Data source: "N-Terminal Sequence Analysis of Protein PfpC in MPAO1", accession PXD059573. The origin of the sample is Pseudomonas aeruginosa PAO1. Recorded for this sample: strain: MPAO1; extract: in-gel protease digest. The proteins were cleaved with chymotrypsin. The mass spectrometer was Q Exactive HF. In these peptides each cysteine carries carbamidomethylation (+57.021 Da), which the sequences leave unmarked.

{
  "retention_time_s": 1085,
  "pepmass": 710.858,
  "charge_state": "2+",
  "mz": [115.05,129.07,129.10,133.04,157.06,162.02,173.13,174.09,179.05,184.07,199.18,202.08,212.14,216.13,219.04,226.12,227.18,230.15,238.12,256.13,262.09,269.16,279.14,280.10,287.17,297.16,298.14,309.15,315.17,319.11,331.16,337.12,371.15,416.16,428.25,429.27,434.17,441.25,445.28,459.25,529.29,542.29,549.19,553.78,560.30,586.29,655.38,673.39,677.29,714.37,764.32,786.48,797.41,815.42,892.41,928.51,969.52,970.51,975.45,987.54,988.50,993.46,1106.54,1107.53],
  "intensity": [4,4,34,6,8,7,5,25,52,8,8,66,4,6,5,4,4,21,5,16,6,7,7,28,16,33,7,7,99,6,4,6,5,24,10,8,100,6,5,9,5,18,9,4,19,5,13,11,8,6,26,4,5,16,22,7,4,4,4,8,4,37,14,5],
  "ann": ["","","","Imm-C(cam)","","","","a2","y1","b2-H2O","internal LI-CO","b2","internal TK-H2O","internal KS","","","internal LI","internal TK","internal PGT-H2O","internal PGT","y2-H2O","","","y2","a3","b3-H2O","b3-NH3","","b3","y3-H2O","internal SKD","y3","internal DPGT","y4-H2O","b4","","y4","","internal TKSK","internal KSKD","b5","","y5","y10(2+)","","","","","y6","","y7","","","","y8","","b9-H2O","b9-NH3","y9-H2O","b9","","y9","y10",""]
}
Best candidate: NSLITKSKDPGTC (prob. 99%)
PTMs: only the fixed ones
Calculated monoisotopic mass: 1419.7028 Da
Bond coverage: 11 of 12
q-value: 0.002
From protein: Putative 2C-like protein phosphatase (PA4673.14, C6JW52)
Taxon: Pseudomonas aeruginosa
Neutral mass: 1419.701 Da
Residues the ladder does not order: N1-S2